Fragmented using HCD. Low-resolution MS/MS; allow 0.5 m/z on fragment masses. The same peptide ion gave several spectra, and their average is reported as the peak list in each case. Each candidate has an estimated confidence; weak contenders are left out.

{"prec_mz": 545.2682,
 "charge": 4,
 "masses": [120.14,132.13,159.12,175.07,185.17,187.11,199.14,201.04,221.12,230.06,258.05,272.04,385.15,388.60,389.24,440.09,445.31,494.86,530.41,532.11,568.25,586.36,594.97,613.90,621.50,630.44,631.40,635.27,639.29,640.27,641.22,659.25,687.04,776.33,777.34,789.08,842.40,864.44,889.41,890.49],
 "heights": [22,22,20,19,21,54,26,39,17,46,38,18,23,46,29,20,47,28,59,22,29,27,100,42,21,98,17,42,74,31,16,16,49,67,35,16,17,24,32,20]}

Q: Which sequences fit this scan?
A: AWQDTGM[+15.9949]LAEAVLHAQAHGR (confidence 99%)

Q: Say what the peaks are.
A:
175.07: y1
185.17: y3++
440.09: y4
568.25: y5
639.29: y6
776.33: y7
889.41: y8
445.31: y8++
494.86: y9++
530.41: y10++
594.97: y11++
630.44: y12++
687.04: y13++
789.08: y15++
258.05: b2
659.25: b6
621.50: y12-H2O++
230.06: a2
159.12: Imm-W
640.27: y6 isotope
777.34: y7 isotope
890.49: y8 isotope

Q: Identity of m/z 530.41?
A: The peak at m/z 530.41 is y10++: the last 10 residues (AVLHAQAHGR), charge 2+.

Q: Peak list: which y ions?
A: y1, y3, y4, y5, y6, y7, y8, y9, y10, y11, y12, y13 and y15.